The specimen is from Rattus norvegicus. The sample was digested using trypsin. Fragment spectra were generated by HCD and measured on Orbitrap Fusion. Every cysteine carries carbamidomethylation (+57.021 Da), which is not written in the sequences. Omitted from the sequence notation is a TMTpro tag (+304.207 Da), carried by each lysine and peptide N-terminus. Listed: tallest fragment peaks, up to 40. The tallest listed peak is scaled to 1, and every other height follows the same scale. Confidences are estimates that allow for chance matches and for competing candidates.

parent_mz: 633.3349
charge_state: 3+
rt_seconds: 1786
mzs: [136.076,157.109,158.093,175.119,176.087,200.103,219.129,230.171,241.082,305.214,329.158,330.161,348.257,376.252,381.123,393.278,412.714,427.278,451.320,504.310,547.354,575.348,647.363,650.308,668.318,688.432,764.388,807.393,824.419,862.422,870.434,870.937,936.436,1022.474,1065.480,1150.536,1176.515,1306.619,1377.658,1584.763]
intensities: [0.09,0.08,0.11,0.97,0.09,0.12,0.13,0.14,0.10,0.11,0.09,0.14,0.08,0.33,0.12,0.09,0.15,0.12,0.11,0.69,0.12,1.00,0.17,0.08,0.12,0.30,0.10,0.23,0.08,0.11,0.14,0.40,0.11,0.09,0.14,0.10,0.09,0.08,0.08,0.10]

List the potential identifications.
AQALQEECGYLRR
Reliability: 99%

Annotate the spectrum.
575.348 [b3] | 175.119 [y1] | 504.310 [b2] | 376.252 [b1] | 688.432 [b4] | 807.393 [y6-NH3] | 647.363 [y5-NH3] | 412.714 [y6²⁺] | 1065.480 [y8-NH3] | 200.103 [internal QA] | 427.278 [y3-NH3] | 381.123 [internal CGY] | 547.354 [a3] | 936.436 [y7-NH3] | 158.093 [y1-NH3] | 305.214 [tag ion] | 136.076 [immonium Y] | 1306.619 [y10-NH3] | 157.109 [y1-H2O] | 1377.658 [y11-NH3] | 348.257 [a1] | 824.419 [y6]

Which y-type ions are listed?
y1 and y6.

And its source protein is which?
Neurofilament heavy polypeptide (Nefh, P16884), residues 216 to 228.

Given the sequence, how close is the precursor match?
With a calculated m/z of 633.3340, the error comes to +1.5 ppm.